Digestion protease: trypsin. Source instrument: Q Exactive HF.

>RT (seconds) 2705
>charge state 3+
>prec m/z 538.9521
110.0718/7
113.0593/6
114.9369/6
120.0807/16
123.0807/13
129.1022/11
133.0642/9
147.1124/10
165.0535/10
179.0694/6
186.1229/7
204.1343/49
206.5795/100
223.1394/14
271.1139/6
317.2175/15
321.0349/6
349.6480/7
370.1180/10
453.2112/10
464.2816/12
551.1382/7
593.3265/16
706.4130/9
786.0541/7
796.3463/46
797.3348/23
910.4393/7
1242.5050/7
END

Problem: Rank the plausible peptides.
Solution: VTDHIDDIIEFIGK
Reliability: confident

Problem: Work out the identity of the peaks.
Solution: 110.0718 imm H, 120.0807 imm F, 129.1022 y1-H2O, 147.1124 y1, 186.1229 y2-H2O, 204.1343 y2, 317.2175 y3, 453.2112 b4, 464.2816 y4, 593.3265 y5, 706.4130 y6, 796.3463 b7